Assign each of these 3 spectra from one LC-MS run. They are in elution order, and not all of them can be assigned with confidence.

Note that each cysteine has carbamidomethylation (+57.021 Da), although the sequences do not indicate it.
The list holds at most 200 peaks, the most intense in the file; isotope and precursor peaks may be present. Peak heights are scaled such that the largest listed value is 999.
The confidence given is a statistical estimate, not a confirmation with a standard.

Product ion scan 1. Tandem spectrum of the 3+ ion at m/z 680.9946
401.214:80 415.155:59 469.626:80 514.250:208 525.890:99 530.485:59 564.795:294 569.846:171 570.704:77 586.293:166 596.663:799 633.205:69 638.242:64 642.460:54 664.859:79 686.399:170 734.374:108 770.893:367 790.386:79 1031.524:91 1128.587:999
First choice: EQQDPDSLPATCLGKPER
ID confidence: probable, 90%
Ions assigned:
401.214 → y3
564.795 → y10^2
664.859 → y12^2
770.893 → y14^2
1031.524 → y9
1128.587 → y10

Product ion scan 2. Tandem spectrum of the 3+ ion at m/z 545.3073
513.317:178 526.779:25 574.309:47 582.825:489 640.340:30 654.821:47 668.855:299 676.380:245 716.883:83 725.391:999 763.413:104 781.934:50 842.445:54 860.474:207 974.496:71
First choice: AILGDVRDKLYNTR
ID confidence: probable, 90%
Ions assigned:
513.317 → internal-RDKL
574.309 → y9-17^2
582.825 → y9^2
640.340 → y10^2
668.855 → y11^2
716.883 → y12-17^2
725.391 → y12^2
781.934 → y13^2

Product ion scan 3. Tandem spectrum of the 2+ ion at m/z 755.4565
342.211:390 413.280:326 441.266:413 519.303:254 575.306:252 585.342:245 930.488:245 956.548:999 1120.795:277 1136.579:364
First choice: LLDVIPQVIFPAGK
ID confidence: possible, 60%
Ions assigned:
441.266 → b4
519.303 → y5
585.342 → internal-PQVIF
956.548 → y9

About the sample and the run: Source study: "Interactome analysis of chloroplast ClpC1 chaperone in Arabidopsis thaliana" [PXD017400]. The sample originates from Arabidopsis thaliana. Experimental condition: material: rosette leaf, StrepTactin affinity eluate. Cleaved with trypsin. Spectrometer: Q Exactive.